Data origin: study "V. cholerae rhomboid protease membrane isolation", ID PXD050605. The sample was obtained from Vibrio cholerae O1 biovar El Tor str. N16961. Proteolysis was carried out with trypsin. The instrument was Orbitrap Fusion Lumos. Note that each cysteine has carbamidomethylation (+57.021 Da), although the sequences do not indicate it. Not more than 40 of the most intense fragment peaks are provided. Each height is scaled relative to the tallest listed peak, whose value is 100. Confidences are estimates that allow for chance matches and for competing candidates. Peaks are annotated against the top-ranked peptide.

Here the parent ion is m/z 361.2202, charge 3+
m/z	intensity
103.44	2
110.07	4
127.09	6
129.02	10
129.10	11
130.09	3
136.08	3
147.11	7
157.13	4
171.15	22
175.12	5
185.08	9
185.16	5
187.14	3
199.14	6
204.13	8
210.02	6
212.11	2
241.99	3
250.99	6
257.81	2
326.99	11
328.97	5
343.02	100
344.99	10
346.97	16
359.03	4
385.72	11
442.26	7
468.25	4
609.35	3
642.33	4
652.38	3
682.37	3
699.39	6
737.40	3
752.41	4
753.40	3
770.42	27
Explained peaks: 129.10 -> y(1)-H2O | 130.09 -> y(1)-NH3 | 147.11 -> y(1) | 171.15 -> a(2) | 199.14 -> b(2) | 204.13 -> y(2) | 385.72 -> y(8)²⁺ | 442.26 -> y(9)²⁺ | 682.37 -> y(7)-NH3 | 699.39 -> y(7) | 753.40 -> y(8)-NH3 | 770.42 -> y(8)
Putative peptide: VVIAGRPNAGK
Estimated confidence: 0.99
Modifications: none
Chemical formula: C47H84N16O13
Precursor error: -1.5 ppm
Cleavages seen: 5 of 10
Source protein: tRNA modification GTPase MnmE (mnmE, Q9KVY5)
Measured neutral mass: 1080.639 Da